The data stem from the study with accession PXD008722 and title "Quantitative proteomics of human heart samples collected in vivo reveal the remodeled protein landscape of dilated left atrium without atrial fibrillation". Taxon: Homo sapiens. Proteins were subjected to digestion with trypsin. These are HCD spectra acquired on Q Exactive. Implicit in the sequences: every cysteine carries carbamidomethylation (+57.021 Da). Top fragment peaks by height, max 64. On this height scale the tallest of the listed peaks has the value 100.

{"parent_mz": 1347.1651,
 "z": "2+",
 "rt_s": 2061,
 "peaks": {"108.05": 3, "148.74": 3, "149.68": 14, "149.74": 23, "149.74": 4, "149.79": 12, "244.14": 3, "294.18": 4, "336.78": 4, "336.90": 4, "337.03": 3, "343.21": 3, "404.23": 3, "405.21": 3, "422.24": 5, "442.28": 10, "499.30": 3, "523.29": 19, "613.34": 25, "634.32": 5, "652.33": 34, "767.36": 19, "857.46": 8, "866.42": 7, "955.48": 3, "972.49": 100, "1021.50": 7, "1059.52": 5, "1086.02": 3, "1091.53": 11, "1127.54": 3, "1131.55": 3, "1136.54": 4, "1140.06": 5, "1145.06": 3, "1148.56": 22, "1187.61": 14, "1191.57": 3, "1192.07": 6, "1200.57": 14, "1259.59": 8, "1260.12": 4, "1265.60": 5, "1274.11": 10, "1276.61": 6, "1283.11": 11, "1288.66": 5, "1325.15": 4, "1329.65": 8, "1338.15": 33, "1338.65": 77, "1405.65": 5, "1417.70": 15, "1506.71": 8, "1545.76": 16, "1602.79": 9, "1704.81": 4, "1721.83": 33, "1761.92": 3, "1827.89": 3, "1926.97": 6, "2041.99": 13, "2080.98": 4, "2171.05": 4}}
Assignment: SRVVGNPFDSKTEQGPQVDETQFK
ID confidence: near certain, 99%
Mods: none; Calculated monoisotopic mass: 2692.3093 Da; Precursor error: +2.4 ppm; Intensity explained: 84%
Peak identities:
244.14: b2
294.18: y2
343.21: b3
404.23: y3-H2O
405.21: y3-NH3
422.24: y3
442.28: b4
499.30: b5
523.29: y4
613.34: b6
634.32: y5-H2O
652.33: y5
767.36: y6
857.46: b8
866.42: y7
972.49: b9
1021.50: b19 2+
1059.52: b10
1086.02: b20 2+
1091.53: y9
1127.54: b21-H2O 2+
1136.54: b21 2+
1148.56: y10
1187.61: b11
1191.57: b22-H2O 2+
1192.07: b22-NH3 2+
1200.57: b22 2+
1259.59: y11-NH3
1265.60: b23-NH3 2+
1274.11: b23 2+
1276.61: y11
1288.66: b12
1338.15: parent-H2O 2+
1338.65: parent-NH3 2+
1405.65: y12
1417.70: b13
1506.71: y13
1545.76: b14
1602.79: b15
1704.81: y15-NH3
1721.83: y15
1827.89: b17
1926.97: b18
2041.99: b19
2080.98: y18